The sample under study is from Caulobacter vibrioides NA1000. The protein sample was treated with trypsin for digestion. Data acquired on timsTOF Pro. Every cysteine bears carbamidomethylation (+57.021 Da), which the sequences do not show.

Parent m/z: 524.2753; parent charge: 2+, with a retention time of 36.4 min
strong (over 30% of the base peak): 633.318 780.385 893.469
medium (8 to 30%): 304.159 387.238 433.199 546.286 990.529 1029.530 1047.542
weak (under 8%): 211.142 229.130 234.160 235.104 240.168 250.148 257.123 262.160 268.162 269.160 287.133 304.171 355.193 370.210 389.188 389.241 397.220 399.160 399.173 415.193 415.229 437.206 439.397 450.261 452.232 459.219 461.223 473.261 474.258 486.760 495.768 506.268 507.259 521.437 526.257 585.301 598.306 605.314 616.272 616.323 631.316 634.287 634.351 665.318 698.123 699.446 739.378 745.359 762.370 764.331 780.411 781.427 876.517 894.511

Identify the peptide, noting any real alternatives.
GPLFSLEER (confidence 0.99)

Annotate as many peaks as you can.
y6	780.385
y5	633.318
y7	893.469
y4	546.286
a4	387.238
p	1047.542
y3	433.199
y2	304.159
y8	990.529
y6-H2O	762.370
b3	268.162
y8++	495.768
b4	415.229
a3	240.168
y8-H2O++	486.760
y2-NH3	287.133
y3-H2O	415.193
int. PL	211.142
b4-H2O	397.220

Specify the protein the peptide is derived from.
Phosphopantetheine adenylyltransferase (coaD, B8GVE7), residues 42 to 50.